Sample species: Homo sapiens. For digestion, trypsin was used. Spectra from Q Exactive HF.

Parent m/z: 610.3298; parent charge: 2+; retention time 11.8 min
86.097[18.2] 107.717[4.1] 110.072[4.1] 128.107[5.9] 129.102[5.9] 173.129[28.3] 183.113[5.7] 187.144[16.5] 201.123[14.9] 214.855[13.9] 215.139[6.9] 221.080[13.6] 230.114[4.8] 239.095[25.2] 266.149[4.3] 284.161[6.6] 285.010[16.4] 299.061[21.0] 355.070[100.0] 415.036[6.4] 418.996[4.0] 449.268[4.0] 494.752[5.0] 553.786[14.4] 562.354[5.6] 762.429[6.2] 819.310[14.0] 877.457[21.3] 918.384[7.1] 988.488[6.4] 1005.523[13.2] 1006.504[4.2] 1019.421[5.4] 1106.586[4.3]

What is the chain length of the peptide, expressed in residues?
11 residues long.

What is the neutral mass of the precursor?
1218.645 Da, calculated as (m/z − 1.00728) × 2.

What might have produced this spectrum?
ITQDAQ(+0.98)LKSSK, probability 98%

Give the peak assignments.
449.268 y4, 562.354 y5, 762.429 y7, 877.457 y8, 1005.523 y9, 1106.586 y10, 553.786 y10^2, 215.139 b2, 129.102 y1-H2O, 988.488 y9-NH3, 494.752 y9-NH3^2, 187.144 a2, 86.097 imm. L/I

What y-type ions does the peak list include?
y4, y5, y7, y8, y9 and y10.